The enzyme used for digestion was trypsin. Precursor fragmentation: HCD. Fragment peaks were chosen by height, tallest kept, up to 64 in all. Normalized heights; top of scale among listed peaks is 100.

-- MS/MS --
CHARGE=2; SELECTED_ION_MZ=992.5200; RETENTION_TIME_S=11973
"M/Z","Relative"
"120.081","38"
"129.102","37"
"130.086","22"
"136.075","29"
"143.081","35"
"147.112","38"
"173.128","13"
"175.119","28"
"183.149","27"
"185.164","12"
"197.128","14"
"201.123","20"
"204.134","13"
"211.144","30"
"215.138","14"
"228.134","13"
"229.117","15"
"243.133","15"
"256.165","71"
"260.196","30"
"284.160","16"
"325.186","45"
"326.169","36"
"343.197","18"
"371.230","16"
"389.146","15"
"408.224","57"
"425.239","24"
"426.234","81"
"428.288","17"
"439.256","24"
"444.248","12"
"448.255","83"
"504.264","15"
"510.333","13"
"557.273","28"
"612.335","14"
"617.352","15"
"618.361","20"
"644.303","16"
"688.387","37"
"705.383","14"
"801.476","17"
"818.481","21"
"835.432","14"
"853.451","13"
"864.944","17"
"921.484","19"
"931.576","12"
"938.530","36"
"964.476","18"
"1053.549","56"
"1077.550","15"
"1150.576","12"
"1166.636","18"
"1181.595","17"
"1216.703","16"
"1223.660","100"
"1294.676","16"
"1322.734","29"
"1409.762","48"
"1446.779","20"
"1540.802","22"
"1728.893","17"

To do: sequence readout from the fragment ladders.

The precursor at m/z 992.5200, charge 2+, has a neutral mass of 1983.025 Da.

Reading from the C-terminal end, the y series starts at water plus a proton (19.018):
y1 147.112: +128.094 = K
y2 260.196: +113.084 = L/I
y4 504.264: +244.068 = perhaps D + E (order unknown)
y5 617.352: +113.088 = L/I
y6 688.387: +71.035 = A
y7 801.476: +113.089 = L/I
y8 938.530: +137.054 = H
y9 1053.549: +115.019 = D
y10 1166.636: +113.087 = L/I
y11 1223.660: +57.024 = G
y12 1322.734: +99.074 = V
y13 1409.762: +87.028 = S
y14 1540.802: +131.040 = M
y16 1728.893: +188.091 = perhaps S + T (order unknown)
The gap from the last y ion to the whole peptide (MH+) is 255.14, which corresponds to residues left unassigned

For the b series, read from the N-terminus and start from a proton (1.007):
b 143.081: +142.074 = a mass that would fit A + A
b 256.165: +113.084 = L/I
b 343.197: +87.032 = S
b 444.248: +101.051 = T

Result: {142.074}LSTMSVGLDHLAL{244.068}LK, incomplete where a mass is shown. L = Leu or Ile.

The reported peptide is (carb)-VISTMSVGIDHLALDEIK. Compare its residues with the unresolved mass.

142.074 = (carb)-V (calculated 142.074)
244.068 = DE (calculated 244.070)
Whole peptide: calculated 1983.035 Da, measured 1983.025.

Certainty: secure
Identified fragments:
| m/z | ion |
|---|---|
| 129.102 | y1-H2O |
| 130.086 | y1-NH3 |
| 143.081 | b1 |
| 147.112 | y1 |
| 173.128 | internal IS-CO |
| 201.123 | internal IS |
| 215.138 | internal EI-CO |
| 229.117 | internal ID |
| 243.133 | internal EI |
| 256.165 | b2 |
| 260.196 | y2 |
| 325.186 | b3-H2O |
| 343.197 | b3 |
| 371.230 | y3-H2O |
| 426.234 | b4-H2O |
| 444.248 | b4 |
| 504.264 | y4 |
| 557.273 | b5-H2O |
| 612.335 | y11(2+) |
| 617.352 | y5 |
| 644.303 | b6-H2O |
| 688.387 | y6 |
| 705.383 | y13(2+) |
| 801.476 | y7 |
| 864.944 | y16(2+) |
| 921.484 | y17(2+) |
| 938.530 | y8 |
| 1053.549 | y9 |
| 1166.636 | y10 |
| 1223.660 | y11 |
| 1322.734 | y12 |
| 1409.762 | y13 |
| 1540.802 | y14 |
| 1728.893 | y16 |